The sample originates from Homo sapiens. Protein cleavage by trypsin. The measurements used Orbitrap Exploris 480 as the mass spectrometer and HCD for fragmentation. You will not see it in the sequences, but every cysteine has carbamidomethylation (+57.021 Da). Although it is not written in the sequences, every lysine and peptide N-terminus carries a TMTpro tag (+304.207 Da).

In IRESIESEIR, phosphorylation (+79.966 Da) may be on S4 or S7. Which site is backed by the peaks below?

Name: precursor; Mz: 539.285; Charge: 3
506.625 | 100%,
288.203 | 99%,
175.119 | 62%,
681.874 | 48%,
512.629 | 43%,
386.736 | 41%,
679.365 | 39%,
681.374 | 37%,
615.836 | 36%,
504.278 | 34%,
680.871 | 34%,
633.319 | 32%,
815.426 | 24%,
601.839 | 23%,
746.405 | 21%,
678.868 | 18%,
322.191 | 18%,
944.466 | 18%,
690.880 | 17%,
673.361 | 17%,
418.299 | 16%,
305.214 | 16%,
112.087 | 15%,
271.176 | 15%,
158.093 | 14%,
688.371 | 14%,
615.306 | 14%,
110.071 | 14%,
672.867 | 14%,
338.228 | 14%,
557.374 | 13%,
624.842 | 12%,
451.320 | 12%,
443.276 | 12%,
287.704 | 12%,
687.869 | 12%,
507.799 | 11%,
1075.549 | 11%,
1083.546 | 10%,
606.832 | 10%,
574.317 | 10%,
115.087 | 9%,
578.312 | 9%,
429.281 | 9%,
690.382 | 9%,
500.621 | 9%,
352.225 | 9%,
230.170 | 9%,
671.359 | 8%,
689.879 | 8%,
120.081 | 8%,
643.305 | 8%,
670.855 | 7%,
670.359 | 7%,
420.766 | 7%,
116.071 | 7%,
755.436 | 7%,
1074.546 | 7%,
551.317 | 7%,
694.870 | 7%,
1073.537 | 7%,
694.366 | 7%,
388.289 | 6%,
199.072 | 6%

The modification is placed on S4, which gives IRES[+79.9663]IESEIR. Compatible with y(4) at 504.278, y(5) at 633.319 and y(6) at 746.405: S4. Not compatible: S7.

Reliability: very strong, 99%
Annotation:
175.12	y(1)
288.20	y(2)
504.28	y(4)
633.32	y(5)
746.41	y(6)
418.30	b(1)
287.70	b(2)^2
352.23	b(3)^2
158.09	y(1)-NH3
271.18	y(2)-NH3
615.31	y(5)-H2O
815.43	y(7)-H3PO4
944.47	y(8)-H3PO4
557.37	b(2)-NH3
386.74	b(4)-H3PO4^2
443.28	b(5)-H3PO4^2
507.80	b(6)-H3PO4^2
551.32	b(7)-H3PO4^2
615.84	b(8)-H3PO4^2
506.63	p-H3PO4^3
112.09	immonium R-NH3
305.21	whole tag